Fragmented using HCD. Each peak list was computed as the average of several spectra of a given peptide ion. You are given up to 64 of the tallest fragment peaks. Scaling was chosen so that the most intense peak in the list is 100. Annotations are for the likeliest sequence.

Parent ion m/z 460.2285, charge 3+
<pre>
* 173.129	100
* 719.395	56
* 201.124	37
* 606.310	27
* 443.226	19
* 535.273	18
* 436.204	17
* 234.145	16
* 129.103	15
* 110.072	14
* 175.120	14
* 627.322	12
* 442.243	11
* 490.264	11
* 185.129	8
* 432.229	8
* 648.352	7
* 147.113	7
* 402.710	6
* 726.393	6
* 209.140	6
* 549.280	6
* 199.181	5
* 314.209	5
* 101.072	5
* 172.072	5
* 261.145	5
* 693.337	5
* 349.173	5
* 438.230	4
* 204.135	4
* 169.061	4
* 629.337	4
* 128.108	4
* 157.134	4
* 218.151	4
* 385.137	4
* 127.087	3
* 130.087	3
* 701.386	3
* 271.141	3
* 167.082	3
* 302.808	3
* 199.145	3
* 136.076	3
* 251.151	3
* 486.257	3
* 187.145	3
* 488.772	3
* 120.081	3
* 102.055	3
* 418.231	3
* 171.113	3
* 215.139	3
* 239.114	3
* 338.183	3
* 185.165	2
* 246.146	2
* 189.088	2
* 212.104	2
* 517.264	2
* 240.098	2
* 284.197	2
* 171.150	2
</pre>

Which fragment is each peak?
  436.204 b8-H2O^2
  110.072 imm. H
  175.120 y1
  627.322 y5
  490.264 y4
  432.229 y7^2
  726.393 y6
  169.061 b2-H2O
  385.137 b4-H2O
  488.772 y8^2
  102.055 a1

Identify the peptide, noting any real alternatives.
* EGDTLHVHSLDR (very high)

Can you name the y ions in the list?
y1, y4, y5, y6, y7 and y8.

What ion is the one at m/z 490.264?
The ion observed at m/z 490.264 is y4. It represents the last 4 residues (SLDR), charge 1+.